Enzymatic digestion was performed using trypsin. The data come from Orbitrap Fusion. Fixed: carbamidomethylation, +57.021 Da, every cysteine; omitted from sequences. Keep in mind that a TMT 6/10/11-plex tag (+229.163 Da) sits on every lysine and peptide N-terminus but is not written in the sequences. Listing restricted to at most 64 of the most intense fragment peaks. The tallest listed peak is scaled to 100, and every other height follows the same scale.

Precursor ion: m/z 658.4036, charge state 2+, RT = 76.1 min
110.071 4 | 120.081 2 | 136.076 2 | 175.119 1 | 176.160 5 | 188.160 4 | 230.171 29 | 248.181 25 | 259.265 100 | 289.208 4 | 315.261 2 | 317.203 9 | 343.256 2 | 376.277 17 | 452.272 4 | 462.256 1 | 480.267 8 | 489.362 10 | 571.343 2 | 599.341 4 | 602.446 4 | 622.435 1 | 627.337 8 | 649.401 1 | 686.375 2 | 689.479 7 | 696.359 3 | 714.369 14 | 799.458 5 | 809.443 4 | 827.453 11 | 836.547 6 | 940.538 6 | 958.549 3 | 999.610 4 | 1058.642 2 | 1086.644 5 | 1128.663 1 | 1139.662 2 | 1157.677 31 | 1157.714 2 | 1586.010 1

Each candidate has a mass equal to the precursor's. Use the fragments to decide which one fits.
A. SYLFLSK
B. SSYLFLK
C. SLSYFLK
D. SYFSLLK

Final answer: D, SYFSLLK. b and y ions matched: 6 for A, 6 for B, 6 for C and 12 for D.

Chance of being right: 99%
Annotated peaks:
m/z 376.277: y1
m/z 489.362: y2
m/z 602.446: y3
m/z 689.479: y4
m/z 836.547: y5
m/z 999.610: y6
m/z 317.203: b1
m/z 480.267: b2
m/z 627.337: b3
m/z 714.369: b4
m/z 827.453: b5
m/z 940.538: b6
m/z 462.256: b2-H2O
m/z 696.359: b4-H2O
m/z 809.443: b5-H2O
m/z 289.208: a1
m/z 452.272: a2
m/z 599.341: a3
m/z 686.375: a4
m/z 799.458: a5
m/z 649.401: prec-H2O^2
m/z 120.081: F immonium
m/z 136.076: Y immonium
m/z 230.171: whole tag